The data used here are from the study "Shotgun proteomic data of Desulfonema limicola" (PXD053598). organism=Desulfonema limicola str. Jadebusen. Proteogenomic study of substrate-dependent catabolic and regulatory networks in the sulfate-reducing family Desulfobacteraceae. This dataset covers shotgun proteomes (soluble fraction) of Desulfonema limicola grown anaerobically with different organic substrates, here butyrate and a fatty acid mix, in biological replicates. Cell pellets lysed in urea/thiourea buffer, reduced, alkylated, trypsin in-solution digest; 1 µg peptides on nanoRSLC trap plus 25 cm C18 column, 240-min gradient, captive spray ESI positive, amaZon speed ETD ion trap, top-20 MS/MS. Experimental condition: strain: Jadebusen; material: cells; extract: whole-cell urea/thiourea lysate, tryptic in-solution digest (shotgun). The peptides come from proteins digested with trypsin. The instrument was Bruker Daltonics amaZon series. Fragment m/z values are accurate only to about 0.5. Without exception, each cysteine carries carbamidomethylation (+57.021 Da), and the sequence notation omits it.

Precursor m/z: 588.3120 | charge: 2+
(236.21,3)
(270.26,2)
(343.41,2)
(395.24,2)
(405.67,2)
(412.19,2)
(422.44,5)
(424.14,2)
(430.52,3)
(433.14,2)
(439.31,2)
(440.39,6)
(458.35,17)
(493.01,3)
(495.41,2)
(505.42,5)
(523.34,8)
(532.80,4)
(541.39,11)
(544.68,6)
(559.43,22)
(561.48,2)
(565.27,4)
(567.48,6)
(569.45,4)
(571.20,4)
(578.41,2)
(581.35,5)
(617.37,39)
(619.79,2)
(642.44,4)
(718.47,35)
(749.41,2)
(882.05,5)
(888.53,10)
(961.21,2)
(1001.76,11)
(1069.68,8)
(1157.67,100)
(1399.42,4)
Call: SSLGLTPSNDGK
Match probability: 99%
Theoretical neutral mass: 1174.5830 Da | Mass error: +22.5 ppm | Share of listed intensity explained: 43% | Protein match: Ribosome-recycling factor (frr, A0A975GIM1) | Organism: Desulfonema limicola | Observed mass: 1174.609 Da | Order not shown by the fragments: G4-L5, P7-K12
Fragment matches:
270.26 b(3)-H2O
440.39 b(5)-H2O
458.35 b(5)
541.39 b(6)-H2O
559.43 b(6)
617.37 y(6)
718.47 y(7)
888.53 y(9)
1001.76 y(10)